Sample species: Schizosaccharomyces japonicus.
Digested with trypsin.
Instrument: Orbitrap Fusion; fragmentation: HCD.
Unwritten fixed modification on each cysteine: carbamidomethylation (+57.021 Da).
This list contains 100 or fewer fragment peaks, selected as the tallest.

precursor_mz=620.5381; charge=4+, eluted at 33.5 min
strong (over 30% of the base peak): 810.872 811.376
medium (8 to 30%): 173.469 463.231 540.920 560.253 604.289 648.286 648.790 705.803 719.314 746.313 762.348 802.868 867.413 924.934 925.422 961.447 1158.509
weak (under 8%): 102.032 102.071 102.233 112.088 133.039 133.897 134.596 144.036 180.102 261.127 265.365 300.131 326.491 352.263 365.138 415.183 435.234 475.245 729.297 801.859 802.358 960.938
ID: IM[+15.9949]ANNADLPIDHPDVQDEYHR (very high)
Modified residues: oxidation on M2
Theoretical neutral mass: 2478.1234 Da
Precursor mass error: -0.0 ppm
Matched intensity: 76%
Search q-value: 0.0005
From protein: Hexose transporter Ght2 (ght2, B6JUT2)
Residues: 218-238
Organism: Schizosaccharomyces japonicus
Observed mass: 2478.123 Da
Order taken from the database: I1-M2, A3-N5, P13-Q16, Y19-R21
Explained peaks: y_3 +YHR at 475.25 | y_4 +E at 604.29 | y_5 +D at 719.31 | y_9 at 1158.51 | y_10++ +H at 648.29 | y_11++ +D at 705.80 | y_12++ +I at 762.35 | y_13++ +P at 810.87 | y_13+++ at 540.92 | y_14++ +L at 867.41 | y_15++ +D at 924.93 | b_2 +IM[+15.9949] at 261.13 | b_5 +ANN at 560.25 | b_7 +AD at 746.31 | y_6-H2O++ at 415.18 | y_13-H2O++ at 801.86 | y_13-NH3++ at 802.36 | b_7-NH3 at 729.30 | internal ANN at 300.13 | internal PIDH at 463.23 | imm. R-NH3 at 112.09 | y_10++ isotope at 648.79 | y_13++ isotope at 811.38